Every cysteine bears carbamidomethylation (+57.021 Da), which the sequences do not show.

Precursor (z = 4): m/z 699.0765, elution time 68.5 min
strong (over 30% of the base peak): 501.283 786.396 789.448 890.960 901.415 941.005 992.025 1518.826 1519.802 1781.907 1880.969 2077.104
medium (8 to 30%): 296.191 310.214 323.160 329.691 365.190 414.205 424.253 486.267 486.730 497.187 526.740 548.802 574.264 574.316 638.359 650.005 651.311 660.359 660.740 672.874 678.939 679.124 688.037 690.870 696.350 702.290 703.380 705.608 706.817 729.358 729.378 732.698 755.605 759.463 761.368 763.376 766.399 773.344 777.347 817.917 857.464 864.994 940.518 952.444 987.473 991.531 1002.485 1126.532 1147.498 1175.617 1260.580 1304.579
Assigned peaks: {"y4+": 501.28, "y6+ +PM": 729.38, "y6++": 365.19, "y7+ +G": 786.40, "y8+ +D": 901.42, "y9+ +T": 1002.49, "y12+ +CAA": 1304.58, "b6+": 574.26, "y11-H2O+": 1126.53}
Likeliest peptide: NMVTGAAQM[Oxidation]DGAILVCAATDGPMPQTR as its M+1 isotope
Probability: 75%
Lower-ranked matches: NMVTGAAQ[Deamidated]M[Oxidation]DGAILVCAATDGPMPQTR (prob. 10%); another sequence or form (prob. 15%)
Measured neutral mass: 2792.277 Da (M+1 peak)

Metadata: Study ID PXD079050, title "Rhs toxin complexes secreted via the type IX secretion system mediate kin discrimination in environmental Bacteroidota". The sample was prepared from Chryseobacterium nematophagum. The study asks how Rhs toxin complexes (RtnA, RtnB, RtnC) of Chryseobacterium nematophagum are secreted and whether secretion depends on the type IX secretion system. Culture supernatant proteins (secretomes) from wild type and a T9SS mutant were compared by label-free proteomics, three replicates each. Sample conditions: material: culture supernatant (secreted proteins); genotype: wild type; time: overnight culture; extract: TCA precipitation. Digestion: trypsin. The measurements were made on timsTOF HT.